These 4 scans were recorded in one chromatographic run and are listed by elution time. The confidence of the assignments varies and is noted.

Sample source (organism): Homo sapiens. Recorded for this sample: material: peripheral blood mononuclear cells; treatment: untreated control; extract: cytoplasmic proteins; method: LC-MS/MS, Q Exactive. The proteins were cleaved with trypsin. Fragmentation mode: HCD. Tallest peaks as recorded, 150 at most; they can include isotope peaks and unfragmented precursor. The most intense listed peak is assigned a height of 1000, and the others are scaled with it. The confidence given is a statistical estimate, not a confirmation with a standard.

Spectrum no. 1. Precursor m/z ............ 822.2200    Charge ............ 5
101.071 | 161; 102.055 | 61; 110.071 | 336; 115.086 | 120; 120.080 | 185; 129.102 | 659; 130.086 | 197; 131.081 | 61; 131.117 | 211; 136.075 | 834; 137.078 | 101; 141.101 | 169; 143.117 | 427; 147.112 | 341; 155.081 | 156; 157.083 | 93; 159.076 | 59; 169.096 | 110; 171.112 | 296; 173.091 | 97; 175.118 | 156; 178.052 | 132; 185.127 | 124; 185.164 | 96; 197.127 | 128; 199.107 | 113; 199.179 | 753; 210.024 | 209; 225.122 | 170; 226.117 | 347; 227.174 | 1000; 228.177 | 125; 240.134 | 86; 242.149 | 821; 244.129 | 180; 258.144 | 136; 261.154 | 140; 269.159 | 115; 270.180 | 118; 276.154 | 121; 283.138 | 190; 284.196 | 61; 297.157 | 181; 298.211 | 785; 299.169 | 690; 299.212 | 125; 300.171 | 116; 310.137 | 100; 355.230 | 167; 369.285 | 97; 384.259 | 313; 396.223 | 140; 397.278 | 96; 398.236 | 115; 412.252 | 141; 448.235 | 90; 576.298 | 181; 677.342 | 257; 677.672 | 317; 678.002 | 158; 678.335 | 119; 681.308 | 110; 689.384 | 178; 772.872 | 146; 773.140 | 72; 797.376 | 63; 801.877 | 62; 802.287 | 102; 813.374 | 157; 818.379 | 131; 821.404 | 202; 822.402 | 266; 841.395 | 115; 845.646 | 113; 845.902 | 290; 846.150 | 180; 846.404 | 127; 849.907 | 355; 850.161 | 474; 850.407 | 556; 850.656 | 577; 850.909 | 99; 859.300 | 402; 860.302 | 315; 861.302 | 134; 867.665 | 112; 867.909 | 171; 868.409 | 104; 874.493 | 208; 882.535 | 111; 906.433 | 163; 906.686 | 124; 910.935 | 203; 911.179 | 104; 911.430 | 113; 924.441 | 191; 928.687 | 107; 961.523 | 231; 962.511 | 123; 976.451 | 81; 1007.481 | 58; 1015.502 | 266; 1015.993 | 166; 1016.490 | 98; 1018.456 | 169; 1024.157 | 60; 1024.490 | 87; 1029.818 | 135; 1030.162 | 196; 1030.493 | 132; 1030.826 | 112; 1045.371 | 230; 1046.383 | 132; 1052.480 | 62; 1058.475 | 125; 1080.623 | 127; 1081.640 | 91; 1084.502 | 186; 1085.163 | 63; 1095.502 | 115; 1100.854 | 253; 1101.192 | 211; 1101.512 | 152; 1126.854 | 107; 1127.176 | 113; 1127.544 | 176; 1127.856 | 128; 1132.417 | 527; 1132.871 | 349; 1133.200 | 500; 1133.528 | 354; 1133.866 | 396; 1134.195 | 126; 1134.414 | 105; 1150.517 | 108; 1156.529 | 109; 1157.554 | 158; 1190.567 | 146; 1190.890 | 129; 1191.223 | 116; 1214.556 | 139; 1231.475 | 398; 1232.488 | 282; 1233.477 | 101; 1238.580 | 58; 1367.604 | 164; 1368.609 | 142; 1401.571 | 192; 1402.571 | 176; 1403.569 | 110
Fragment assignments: [(147.112, "y(1)"), (276.154, "y(2)"), (448.235, "y(4)"), (576.298, "y(6)"), (689.384, "y(7)"), (874.493, "y(9)"), (961.523, "y(10)"), (1015.502, "y(19)^2"), (677.342, "y(19)^3"), (1029.818, "y(28)^3"), (1132.871, "y(31)^3"), (227.174, "b(2)"), (298.211, "b(3)"), (397.278, "b(4)"), (129.102, "y(1)-H2O"), (130.086, "y(1)-NH3"), (258.144, "y(2)-H2O"), (199.179, "a(2)"), (369.285, "a(4)"), (226.117, "AAT-H2O internal"), (242.149, "AVA internal"), (244.129, "AAT internal"), (283.138, "APN internal"), (284.196, "LAV internal"), (310.137, "PPD internal"), (355.230, "LAVA internal"), (102.055, "immonium E"), (110.071, "immonium H"), (120.080, "immonium F"), (228.177, "b(2) iso1"), (299.212, "b(3) iso1"), (677.672, "y(19)^3 iso1"), (678.002, "y(19)^3 iso2"), (678.335, "y(19)^3 iso3"), (1030.162, "y(28)^3 iso1"), (1030.493, "y(28)^3 iso2"), (1030.826, "y(28)^3 iso3"), (1133.200, "y(31)^3 iso1"), (1133.528, "y(31)^3 iso2"), (1133.866, "y(31)^3 iso3")]
Leading candidate: LLAVAATAPPDAPNREEVFDERAANFENHSGKLGATAEK
Certainty: probable
Calculated mass: 4106.0457 Da; Taxon: Homo sapiens

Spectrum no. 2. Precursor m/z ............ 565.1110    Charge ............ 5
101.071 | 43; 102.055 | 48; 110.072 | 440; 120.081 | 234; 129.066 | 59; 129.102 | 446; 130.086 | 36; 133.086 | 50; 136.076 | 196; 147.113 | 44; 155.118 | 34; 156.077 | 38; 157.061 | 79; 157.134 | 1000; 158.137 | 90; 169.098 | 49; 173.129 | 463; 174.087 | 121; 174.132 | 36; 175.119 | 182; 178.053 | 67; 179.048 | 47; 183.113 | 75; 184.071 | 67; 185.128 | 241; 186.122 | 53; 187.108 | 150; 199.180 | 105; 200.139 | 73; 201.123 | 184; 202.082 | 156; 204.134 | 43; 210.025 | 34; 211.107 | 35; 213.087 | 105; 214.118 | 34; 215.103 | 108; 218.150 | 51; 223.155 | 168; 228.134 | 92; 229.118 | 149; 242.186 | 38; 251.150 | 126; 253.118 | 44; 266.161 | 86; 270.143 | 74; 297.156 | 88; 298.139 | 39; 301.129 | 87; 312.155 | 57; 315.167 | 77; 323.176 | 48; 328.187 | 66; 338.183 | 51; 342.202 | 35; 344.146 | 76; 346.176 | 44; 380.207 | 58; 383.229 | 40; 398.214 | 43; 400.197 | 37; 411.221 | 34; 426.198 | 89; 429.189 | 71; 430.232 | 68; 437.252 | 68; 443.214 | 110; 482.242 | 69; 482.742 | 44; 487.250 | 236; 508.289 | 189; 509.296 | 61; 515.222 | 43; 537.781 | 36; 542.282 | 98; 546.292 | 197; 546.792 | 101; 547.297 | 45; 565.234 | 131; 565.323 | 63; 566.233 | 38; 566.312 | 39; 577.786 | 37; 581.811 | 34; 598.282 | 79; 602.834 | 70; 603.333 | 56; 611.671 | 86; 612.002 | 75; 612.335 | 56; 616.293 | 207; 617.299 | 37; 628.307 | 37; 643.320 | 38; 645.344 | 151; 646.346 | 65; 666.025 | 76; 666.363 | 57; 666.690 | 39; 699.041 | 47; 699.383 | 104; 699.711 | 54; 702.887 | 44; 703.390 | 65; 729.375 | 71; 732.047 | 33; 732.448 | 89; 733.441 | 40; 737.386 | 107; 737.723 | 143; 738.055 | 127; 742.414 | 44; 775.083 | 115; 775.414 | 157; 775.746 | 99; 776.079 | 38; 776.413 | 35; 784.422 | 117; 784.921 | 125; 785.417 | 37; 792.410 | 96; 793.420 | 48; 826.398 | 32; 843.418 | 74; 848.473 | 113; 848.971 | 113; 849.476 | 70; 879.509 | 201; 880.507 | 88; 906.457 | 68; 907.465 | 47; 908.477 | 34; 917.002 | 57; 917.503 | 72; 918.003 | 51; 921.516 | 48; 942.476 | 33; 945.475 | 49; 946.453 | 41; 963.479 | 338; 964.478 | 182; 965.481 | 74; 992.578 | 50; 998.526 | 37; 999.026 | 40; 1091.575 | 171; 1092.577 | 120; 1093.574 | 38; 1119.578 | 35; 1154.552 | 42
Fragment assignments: [(175.119, "y(1)"), (338.183, "y(2)"), (437.252, "y(3)"), (508.289, "y(4)"), (645.344, "y(5)"), (323.176, "y(5)^2"), (792.410, "y(6)"), (906.457, "y(7)"), (963.479, "y(8)"), (482.242, "y(8)^2"), (1091.575, "y(9)"), (546.292, "y(9)^2"), (602.834, "y(10)^2"), (702.887, "y(12)^2"), (784.422, "y(13)^2"), (848.473, "y(14)^2"), (917.002, "y(15)^2"), (611.671, "y(15)^3"), (998.526, "y(16)^2"), (666.025, "y(16)^3"), (699.041, "y(17)^3"), (737.386, "y(18)^3"), (775.083, "y(19)^3"), (917.503, "y(23)^3"), (185.128, "b(2)"), (946.453, "y(8)-NH3"), (537.781, "y(9)-NH3^2"), (921.516, "b(16)-NH3^2"), (157.134, "a(2)"), (173.129, "SI-CO internal"), (174.087, "NS-CO internal"), (183.113, "SI-H2O internal"), (184.071, "NS-H2O internal"), (186.122, "KG internal"), (187.108, "DV-CO internal"), (200.139, "LN-CO internal"), (201.123, "SI internal"), (202.082, "NS internal"), (215.103, "DV internal"), (228.134, "LN internal"), (229.118, "ID internal"), (242.186, "IK internal"), (266.161, "HK internal"), (297.156, "LNS-H2O internal"), (301.129, "YH internal"), (315.167, "LNS internal"), (328.187, "IDV internal"), (342.202, "IID internal"), (400.197, "VYH internal"), (515.222, "DVYH internal"), (110.072, "immonium H"), (120.081, "immonium F"), (136.076, "immonium Y"), (158.137, "a(2) iso1"), (174.132, "SI-CO internal iso1"), (482.742, "y(8)^2 iso1"), (509.296, "y(4) iso1"), (546.792, "y(9)^2 iso1"), (547.297, "y(9)^2 iso2"), (603.333, "y(10)^2 iso1"), (612.002, "y(15)^3 iso1"), (612.335, "y(15)^3 iso2"), (646.346, "y(5) iso1"), (666.363, "y(16)^3 iso1"), (703.390, "y(12)^2 iso1"), (737.723, "y(18)^3 iso1"), (738.055, "y(18)^3 iso2"), (775.414, "y(19)^3 iso1"), (775.746, "y(19)^3 iso2"), (776.079, "y(19)^3 iso3"), (784.921, "y(13)^2 iso1"), (785.417, "y(13)^2 iso2"), (793.420, "y(6) iso1"), (848.971, "y(14)^2 iso1"), (849.476, "y(14)^2 iso2"), (907.465, "y(7) iso1"), (964.478, "y(8) iso1"), (965.481, "y(8) iso2"), (999.026, "y(16)^2 iso1"), (1092.577, "y(9) iso1"), (1093.574, "y(9) iso2")]
Leading candidate: ALNSIIDVYHKYSLIKGNFHAVYR
Certainty: confident
Calculated mass: 2820.5075 Da; Taxon: Homo sapiens

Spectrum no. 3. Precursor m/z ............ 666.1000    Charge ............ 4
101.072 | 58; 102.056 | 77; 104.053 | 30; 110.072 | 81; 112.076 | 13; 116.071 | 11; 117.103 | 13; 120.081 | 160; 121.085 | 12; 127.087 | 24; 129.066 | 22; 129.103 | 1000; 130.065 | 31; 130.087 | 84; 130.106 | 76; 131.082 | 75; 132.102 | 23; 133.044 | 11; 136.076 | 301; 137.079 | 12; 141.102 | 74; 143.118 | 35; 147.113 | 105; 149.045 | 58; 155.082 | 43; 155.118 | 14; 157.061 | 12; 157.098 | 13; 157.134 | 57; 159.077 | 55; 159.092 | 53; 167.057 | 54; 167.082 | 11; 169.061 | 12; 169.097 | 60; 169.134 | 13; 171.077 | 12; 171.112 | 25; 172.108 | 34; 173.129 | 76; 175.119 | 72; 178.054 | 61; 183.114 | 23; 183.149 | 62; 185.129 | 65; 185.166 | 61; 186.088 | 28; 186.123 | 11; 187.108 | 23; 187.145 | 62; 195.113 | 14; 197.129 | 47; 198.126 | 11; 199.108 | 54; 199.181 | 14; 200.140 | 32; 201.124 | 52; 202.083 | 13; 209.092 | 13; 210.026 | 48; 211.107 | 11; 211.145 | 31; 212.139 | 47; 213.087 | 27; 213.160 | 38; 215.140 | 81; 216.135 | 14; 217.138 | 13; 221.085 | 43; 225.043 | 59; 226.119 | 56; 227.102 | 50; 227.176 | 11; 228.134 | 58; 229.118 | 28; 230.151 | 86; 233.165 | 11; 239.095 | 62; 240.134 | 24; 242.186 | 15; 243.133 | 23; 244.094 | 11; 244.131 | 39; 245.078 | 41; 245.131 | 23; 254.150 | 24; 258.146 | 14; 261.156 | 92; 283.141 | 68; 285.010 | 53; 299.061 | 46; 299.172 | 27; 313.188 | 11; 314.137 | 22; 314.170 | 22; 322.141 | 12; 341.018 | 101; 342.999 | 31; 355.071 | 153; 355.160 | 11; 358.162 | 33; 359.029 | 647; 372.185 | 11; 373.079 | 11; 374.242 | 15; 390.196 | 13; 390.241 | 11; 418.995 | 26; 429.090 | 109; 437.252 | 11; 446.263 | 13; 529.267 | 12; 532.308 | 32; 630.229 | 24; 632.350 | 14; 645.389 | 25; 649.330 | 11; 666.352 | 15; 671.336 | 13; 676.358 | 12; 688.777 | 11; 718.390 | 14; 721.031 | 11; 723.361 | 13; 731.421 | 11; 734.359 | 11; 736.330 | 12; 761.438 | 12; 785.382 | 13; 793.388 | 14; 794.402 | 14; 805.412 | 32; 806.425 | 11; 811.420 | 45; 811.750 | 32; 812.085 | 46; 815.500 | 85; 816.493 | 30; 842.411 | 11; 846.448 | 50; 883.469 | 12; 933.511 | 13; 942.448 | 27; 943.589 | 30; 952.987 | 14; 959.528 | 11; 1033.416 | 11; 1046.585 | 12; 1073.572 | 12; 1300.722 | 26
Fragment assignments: [(147.113, "y(1)"), (261.156, "y(2)"), (131.082, "y(2)^2"), (374.242, "y(3)"), (532.308, "y(5)"), (645.389, "y(6)"), (815.500, "y(8)"), (943.589, "y(9)"), (811.420, "y(23)^3"), (230.151, "b(2)"), (129.103, "y(1)-H2O"), (130.087, "y(1)-NH3"), (244.131, "y(2)-NH3"), (258.146, "y(5)-NH3^2"), (212.139, "b(2)-H2O"), (102.056, "immonium E"), (133.044, "immonium C(cam)"), (130.106, "y(1)-H2O iso1"), (811.750, "y(23)^3 iso1"), (812.085, "y(23)^3 iso2")]
Leading candidate: TKPESSKGC[Carbamidomethyl]ESAVDELKGILGTLNK
Certainty: probable
Calculated mass: 2660.3691 Da; Taxon: Homo sapiens

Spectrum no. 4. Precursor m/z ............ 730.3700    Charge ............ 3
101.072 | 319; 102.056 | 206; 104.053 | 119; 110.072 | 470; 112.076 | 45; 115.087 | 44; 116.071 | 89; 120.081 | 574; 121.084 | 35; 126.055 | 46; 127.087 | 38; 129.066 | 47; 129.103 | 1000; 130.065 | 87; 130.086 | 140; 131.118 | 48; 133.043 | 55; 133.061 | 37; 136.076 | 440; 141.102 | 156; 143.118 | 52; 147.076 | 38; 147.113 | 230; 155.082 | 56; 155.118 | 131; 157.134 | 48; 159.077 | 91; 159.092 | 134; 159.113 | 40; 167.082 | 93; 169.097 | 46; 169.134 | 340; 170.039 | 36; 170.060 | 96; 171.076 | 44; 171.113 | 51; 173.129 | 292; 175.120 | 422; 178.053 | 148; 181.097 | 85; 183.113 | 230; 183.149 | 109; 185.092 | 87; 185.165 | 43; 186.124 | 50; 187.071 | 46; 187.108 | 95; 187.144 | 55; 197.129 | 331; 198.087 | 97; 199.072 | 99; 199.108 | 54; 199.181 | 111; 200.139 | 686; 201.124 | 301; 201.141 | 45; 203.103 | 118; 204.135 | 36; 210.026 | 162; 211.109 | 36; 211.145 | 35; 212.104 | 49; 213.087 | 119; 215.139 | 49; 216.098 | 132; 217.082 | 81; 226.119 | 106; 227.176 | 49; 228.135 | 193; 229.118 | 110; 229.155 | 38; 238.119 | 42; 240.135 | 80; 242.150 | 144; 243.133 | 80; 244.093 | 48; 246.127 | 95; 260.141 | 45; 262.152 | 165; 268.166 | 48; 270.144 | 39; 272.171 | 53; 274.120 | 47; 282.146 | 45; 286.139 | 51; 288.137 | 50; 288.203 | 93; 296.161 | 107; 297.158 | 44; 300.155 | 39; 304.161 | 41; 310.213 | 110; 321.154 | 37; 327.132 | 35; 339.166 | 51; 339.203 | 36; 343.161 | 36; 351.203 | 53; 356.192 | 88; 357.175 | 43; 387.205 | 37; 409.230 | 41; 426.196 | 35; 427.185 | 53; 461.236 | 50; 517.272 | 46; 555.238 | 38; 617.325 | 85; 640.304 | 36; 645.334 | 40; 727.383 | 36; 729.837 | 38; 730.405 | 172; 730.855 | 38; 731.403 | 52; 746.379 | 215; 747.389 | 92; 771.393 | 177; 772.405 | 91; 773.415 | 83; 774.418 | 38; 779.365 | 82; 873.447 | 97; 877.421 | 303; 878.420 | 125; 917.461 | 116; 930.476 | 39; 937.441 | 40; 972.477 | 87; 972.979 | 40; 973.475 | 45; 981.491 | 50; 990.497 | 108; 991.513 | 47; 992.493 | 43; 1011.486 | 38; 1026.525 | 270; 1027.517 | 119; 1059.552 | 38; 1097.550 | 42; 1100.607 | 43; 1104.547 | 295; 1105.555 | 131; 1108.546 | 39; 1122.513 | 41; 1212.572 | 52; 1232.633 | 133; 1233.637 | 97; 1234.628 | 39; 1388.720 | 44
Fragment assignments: [(175.120, "y(1)"), (304.161, "y(2)"), (517.272, "y(4)"), (645.334, "y(5)"), (746.379, "y(6)"), (877.421, "y(7)"), (990.497, "y(8)"), (1104.547, "y(9)"), (1232.633, "y(10)"), (1388.720, "y(12)"), (873.447, "y(15)^2"), (228.135, "b(2)"), (356.192, "b(3)"), (211.109, "b(2)-NH3"), (339.166, "b(3)-NH3"), (426.196, "b(4)-NH3"), (555.238, "b(5)-NH3"), (200.139, "a(2)"), (286.139, "VEG internal"), (343.161, "NVE internal"), (101.072, "immonium Q"), (102.056, "immonium E"), (104.053, "immonium M"), (201.141, "a(2) iso1"), (878.420, "y(7) iso1"), (1105.555, "y(9) iso1"), (1233.637, "y(10) iso1")]
Leading candidate: NLQSEVEGVKNIMTQNVER with an M+1 precursor
Certainty: likely
Not ruled out: NLQ[Deamidated]SEVEGVKNIMTQNVER (unlikely)
Taxon: Homo sapiens